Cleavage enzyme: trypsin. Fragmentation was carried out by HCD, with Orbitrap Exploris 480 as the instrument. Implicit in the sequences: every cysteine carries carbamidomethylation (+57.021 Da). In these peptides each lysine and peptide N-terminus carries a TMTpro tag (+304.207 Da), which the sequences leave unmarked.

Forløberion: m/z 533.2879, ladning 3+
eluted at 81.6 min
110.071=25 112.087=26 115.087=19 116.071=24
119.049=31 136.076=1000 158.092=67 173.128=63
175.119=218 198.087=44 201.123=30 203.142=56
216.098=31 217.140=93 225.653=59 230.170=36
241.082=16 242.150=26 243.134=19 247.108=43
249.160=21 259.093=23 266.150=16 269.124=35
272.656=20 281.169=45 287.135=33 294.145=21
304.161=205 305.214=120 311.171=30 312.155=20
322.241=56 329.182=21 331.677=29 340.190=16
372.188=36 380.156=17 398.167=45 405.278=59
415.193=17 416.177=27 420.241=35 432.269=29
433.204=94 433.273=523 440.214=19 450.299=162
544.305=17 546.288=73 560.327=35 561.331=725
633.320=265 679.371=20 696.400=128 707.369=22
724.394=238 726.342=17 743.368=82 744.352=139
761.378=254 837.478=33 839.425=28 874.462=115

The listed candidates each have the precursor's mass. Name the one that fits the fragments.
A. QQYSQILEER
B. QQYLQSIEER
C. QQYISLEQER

Candidate B. How many b and y ions does each candidate match? 8 for A, 11 for B and 8 for C.

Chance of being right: 0.99
Peak assignments: [(112.09, "imm R-NH3"), (136.08, "imm Y"), (158.09, "y1-NH3"), (173.13, "int SI-CO"), (175.12, "y1"), (198.09, "int QS-H2O"), (201.12, "int SI"), (216.10, "int QS"), (241.08, "int EE-H2O"), (242.15, "int LQ"), (243.13, "int IE"), (259.09, "int EE"), (287.14, "y2-NH3"), (304.16, "y2"), (305.21, "cleaved tag"), (311.17, "int LQS-H2O"), (329.18, "int LQS"), (372.19, "y6-H2O²⁺"), (405.28, "a1"), (415.19, "y3-H2O"), (416.18, "y3-NH3"), (433.20, "y3"), (433.27, "b1"), (544.31, "b2-NH3"), (546.29, "y4"), (561.33, "b2"), (633.32, "y5"), (696.40, "a3"), (707.37, "b3-NH3"), (724.39, "b3"), (743.37, "y6-H2O"), (744.35, "y6-NH3"), (761.38, "y6"), (837.48, "b4"), (874.46, "y7")]